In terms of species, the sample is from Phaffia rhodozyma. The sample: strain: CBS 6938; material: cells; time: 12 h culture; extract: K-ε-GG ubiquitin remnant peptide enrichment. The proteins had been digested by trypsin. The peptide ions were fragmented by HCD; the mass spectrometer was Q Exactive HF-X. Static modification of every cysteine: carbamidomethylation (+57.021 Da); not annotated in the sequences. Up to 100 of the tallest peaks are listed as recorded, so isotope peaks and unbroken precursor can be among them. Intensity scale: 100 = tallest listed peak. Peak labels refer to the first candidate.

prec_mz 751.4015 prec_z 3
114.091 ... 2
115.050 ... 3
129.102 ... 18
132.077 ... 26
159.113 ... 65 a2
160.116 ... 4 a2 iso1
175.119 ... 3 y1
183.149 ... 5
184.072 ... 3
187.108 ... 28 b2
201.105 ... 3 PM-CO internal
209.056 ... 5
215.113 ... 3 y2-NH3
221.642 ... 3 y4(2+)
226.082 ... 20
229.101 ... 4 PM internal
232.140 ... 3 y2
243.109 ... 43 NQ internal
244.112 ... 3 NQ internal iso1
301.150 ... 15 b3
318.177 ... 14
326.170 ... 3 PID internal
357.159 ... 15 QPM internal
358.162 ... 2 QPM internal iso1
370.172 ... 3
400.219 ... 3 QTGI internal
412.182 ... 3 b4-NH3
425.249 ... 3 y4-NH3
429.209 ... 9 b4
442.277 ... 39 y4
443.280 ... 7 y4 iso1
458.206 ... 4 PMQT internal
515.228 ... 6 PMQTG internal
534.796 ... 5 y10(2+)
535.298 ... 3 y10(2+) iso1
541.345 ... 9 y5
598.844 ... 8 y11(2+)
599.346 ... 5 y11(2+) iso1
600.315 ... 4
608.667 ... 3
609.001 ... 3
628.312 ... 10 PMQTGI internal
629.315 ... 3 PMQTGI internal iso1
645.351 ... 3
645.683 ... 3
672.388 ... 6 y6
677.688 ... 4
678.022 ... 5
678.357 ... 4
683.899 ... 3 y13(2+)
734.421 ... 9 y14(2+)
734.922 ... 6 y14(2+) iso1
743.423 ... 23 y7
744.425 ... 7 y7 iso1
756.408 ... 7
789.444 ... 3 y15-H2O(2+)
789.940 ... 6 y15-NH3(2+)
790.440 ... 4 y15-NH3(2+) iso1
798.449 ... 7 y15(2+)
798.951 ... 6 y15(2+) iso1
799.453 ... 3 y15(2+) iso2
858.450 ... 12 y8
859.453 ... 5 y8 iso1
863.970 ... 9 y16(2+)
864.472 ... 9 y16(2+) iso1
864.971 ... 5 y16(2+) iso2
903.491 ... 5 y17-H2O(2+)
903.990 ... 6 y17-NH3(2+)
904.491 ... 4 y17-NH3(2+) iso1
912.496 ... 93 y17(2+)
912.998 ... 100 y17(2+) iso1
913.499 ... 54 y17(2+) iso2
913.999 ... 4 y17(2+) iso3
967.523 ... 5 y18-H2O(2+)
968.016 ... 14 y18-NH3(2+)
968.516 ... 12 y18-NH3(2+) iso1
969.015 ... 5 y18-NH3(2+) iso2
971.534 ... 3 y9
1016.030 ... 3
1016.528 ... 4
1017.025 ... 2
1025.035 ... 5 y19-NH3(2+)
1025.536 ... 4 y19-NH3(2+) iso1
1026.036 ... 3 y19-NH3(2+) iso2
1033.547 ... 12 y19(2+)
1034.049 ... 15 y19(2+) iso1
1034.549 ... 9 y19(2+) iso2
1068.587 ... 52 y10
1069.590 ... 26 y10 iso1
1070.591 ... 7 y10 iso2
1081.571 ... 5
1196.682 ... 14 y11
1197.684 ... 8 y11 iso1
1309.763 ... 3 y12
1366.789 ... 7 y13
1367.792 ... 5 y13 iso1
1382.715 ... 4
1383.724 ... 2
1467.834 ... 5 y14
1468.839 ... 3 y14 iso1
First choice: SVNQPMQTGIKPIDAMVPIGR
Certainty: confident
Mass error: +0.4 ppm | Intensity explained: 86% | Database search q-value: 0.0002 | Protein: ATP synthase subunit alpha (A0A0F7SX45) | Organism: Phaffia rhodozyma | Precursor neutral mass: 2251.183 Da | Order taken from the database: S1-V2, P18-I19